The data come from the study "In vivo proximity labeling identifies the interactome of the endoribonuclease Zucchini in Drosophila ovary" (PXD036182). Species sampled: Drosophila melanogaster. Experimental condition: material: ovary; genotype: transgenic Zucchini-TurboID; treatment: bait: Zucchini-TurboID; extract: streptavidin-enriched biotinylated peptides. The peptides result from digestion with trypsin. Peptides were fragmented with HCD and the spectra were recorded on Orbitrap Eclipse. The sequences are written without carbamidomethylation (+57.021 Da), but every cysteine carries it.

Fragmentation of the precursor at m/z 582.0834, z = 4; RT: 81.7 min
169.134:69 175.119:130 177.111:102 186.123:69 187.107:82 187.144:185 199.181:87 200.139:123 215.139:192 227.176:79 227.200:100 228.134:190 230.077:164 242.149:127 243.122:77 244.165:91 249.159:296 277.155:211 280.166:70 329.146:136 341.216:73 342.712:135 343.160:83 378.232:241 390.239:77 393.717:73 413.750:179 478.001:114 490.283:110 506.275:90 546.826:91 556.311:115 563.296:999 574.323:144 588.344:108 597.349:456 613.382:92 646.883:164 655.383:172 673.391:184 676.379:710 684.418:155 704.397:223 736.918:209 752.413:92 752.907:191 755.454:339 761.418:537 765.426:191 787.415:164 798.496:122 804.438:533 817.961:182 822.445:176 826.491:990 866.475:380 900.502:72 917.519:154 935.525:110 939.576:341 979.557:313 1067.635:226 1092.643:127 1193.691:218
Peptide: YLLTTVINDVTLLTGKMSSKK
Confidence: confident
Lower-ranked matches: nothing close
PTMs: none
Precursor error: +0.8 ppm
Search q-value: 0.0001
Protein's organism: Drosophila melanogaster
Peak identities: internal GK = 186.123 | internal LT-CO = 187.144 | internal LL-CO = 199.181 | internal IN-CO = 200.139 | internal LT = 215.139 | internal LL = 227.176 | internal IN = 228.134 | internal ND = 230.077 | a2 = 249.159 | b2 = 277.155 | internal NDV = 329.146 | internal IND = 343.160 | b3 = 390.239 | y9++ = 490.283 | y10++ = 546.826 | b5-H2O = 574.323 | y11-H2O++ = 588.344 | y11++ = 597.349 | y12++ = 646.883 | b6-H2O = 673.391 | y13++ = 704.397 | y14-H2O++ = 752.413 | y14-NH3++ = 752.907 | y14++ = 761.418 | y7 = 765.426 | y15++ = 817.961 | y8 = 866.475 | y9 = 979.557 | y10 = 1092.643 | y11 = 1193.691
Apparently also in the isolation window: RPFVIAAALQLGMSLR, charge 3, m/z 581.67; its peaks: y1 = 175.119 | y4 = 506.275 | y5 = 563.296 | b5 = 613.382 | y6 = 676.379 | b6 = 684.418 | b7 = 755.454 | y7 = 804.438 | b8 = 826.491 | y8 = 917.519 | b9 = 939.576 | b10 = 1067.635